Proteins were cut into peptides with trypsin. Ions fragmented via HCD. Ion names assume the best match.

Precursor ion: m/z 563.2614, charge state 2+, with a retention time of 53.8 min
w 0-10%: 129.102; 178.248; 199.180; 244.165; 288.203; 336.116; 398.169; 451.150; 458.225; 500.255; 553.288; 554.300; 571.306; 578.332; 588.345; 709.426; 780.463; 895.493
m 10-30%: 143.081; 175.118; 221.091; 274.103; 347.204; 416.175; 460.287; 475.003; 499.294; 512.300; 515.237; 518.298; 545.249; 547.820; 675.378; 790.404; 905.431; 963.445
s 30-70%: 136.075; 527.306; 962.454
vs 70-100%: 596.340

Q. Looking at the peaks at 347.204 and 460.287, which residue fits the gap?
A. The gap equals 113.083 and corresponds to leucine or isoleucine (L/I), which has a residue mass of 113.084.

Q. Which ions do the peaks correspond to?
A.
y1 175.118
y3 347.204
y4 460.287
y5 588.345
y6 675.378
y7 790.404
y8 905.431
y9 962.454
b2 221.091
b3 336.116
b4 451.150
Y immonium 136.075

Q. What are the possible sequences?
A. YGN[+0.9840]DSQLATR
ID confidence: 0.99
Lower-ranked matches: none

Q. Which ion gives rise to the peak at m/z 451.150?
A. The signal at m/z 451.150 is annotated b4: the first 4 residues (YGND), charge 1+.

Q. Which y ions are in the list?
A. y1, y3, y4, y5, y6, y7, y8 and y9.

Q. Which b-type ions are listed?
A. b2, b3 and b4.